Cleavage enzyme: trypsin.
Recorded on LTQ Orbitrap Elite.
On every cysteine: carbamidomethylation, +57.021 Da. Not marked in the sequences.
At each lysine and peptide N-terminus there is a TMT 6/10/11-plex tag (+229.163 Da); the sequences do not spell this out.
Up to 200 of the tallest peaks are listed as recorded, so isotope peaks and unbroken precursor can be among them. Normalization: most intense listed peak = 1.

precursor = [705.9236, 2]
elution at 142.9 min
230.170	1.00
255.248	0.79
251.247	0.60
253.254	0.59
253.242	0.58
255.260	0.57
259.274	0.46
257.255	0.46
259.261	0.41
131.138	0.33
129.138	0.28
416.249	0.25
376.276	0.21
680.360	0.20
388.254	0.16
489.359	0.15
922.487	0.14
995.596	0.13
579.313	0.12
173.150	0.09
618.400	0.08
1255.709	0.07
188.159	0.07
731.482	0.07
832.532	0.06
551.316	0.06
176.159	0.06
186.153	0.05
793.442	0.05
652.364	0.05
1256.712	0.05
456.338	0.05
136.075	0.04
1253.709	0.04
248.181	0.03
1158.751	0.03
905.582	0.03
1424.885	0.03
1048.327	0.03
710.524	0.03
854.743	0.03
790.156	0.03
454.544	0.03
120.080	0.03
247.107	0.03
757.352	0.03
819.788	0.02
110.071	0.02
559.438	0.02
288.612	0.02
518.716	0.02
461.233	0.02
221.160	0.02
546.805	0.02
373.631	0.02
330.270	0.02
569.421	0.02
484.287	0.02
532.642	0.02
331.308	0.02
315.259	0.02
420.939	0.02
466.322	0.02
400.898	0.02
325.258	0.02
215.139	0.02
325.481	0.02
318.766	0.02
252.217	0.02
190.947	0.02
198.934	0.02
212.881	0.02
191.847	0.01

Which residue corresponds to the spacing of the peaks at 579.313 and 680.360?
Measured gap 101.047 versus residue mass 101.048: a match to threonine (T).

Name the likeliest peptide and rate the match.
- WYTLEIK (prob. 0.99)

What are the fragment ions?
129.138: reporter | 131.138: reporter | 136.075: immonium Y | 230.170: tag ion | 376.276: y1 | 388.254: a1 | 416.249: b1 | 489.359: y2 | 551.316: a2 | 579.313: b2 | 618.400: y3 | 652.364: a3 | 680.360: b3 | 731.482: y4 | 793.442: b4 | 832.532: y5 | 922.487: b5 | 995.596: y6

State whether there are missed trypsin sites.
The peptide contains none.

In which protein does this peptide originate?
Ig-like domain-containing protein (MGAL_10B070272, A0A8B6DS29), residues 303 to 309; it is shared, with other genes numbering 3.